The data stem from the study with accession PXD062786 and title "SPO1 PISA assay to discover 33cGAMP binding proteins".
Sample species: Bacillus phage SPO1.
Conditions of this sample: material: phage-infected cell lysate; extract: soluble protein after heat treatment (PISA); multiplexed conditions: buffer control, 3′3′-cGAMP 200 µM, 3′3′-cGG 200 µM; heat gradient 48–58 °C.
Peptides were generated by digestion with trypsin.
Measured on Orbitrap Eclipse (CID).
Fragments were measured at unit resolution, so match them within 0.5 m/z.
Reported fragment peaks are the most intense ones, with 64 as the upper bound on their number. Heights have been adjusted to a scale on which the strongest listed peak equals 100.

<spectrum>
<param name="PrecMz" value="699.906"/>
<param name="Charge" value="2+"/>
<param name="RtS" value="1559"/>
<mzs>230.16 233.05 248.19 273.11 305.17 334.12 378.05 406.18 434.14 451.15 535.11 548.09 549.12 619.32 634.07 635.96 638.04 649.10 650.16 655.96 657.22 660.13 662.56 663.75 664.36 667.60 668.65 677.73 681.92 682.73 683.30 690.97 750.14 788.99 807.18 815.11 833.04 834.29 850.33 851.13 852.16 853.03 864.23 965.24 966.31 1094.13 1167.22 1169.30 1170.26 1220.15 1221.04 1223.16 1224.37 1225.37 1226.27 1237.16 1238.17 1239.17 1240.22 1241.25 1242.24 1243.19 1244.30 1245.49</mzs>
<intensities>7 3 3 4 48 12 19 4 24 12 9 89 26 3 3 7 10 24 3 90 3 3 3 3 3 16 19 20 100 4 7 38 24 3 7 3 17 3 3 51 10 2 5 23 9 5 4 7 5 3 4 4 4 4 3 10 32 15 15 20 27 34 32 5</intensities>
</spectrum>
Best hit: [+304.2071]-ETNTTPK[+304.2071]
Certainty: confident, 98%
Other candidates: none found
PTMs: a TMTpro tag on the N-terminus and a TMTpro tag on K7
Chemical formula: C48[13C]14H105N11[15N]4O20
Share of listed intensity explained: 36%
Neutral mass: 1397.797 Da
Fragment assignments: 406.18 = a1; 434.14 = b1 or y1-NH3; 451.15 = y1; 535.11 = b2; 548.09 = y2; 549.12 = y2 iso1; 649.10 = b3 or y3; 690.97 = parent-H2O 2+; 750.14 = y4 or b4; 833.04 = b5-H2O; 834.29 = b5-NH3; 851.13 = b5; 852.16 = b5 iso1; 864.23 = y5; 965.24 = y6; 966.31 = y6 iso1